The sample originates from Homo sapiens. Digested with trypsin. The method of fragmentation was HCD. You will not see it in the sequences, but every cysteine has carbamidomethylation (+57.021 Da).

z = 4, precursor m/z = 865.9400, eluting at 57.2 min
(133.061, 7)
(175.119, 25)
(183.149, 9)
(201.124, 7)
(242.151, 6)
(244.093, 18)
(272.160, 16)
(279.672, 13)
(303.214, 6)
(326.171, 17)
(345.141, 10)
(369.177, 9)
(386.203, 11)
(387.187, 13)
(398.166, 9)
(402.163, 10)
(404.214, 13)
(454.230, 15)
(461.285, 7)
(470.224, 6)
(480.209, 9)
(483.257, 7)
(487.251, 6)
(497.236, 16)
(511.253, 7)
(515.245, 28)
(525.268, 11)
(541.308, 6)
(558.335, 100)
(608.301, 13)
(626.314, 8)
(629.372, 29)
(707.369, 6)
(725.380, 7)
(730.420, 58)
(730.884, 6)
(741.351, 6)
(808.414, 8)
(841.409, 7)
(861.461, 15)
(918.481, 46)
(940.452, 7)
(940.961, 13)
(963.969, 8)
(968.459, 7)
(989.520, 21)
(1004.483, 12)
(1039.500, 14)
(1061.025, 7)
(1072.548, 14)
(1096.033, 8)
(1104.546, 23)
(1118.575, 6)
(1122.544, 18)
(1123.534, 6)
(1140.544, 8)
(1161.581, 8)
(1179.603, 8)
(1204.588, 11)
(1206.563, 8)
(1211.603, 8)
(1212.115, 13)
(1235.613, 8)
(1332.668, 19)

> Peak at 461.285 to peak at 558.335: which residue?
Peak-to-peak difference 97.050; matches proline (P), residue mass 97.053.

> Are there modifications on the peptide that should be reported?
Yes. Mods: oxidation on M16.

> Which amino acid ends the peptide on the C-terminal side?
It is arginine (R).

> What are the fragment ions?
{"175.12": "y1", "201.12": "internal IS", "242.15": "internal LQ", "244.09": "internal DQ", "272.16": "b3", "279.67": "y5^2", "303.21": "y2", "326.17": "internal PLD", "345.14": "internal TDQ", "369.18": "b4-18", "387.19": "b4", "402.16": "internal GTDQ", "454.23": "internal DQPL", "461.29": "y4", "487.25": "a5", "497.24": "b5-18", "515.25": "b5", "525.27": "internal PLDQA", "541.31": "y5-17", "558.34": "y5", "626.31": "internal PLDQAT", "629.37": "y6", "707.37": "b7-18", "725.38": "b7", "730.42": "y7", "730.88": "y15^2", "861.46": "y8", "918.48": "y9", "940.45": "y19^2", "940.96": "y19^2 13C", "968.46": "b9", "989.52": "y10", "1004.48": "y20^2", "1039.50": "b10", "1061.03": "y21^2", "1072.55": "y22-64^2", "1096.03": "y22-17^2", "1104.55": "y22^2", "1122.54": "b11-18", "1123.53": "b11-17", "1140.54": "b11", "1211.60": "y24^2", "1235.61": "b12-18", "1332.67": "y14"}

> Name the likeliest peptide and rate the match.
LGTDQPLDQATISLQM[+15.9949]GTNKGASQAGMTAPGTKR
How sure: secure, 99%

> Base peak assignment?
The signal at m/z 558.335 is annotated y5: the last 5 residues (PGTKR), charge 1+.

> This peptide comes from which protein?
Calponin-1 (CNN1, P51911), residues 193 to 226.

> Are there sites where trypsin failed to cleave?
Missed sites: 2, after K20 and K33.

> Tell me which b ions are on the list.
b3, b4, b5, b7, b9, b10 and b11.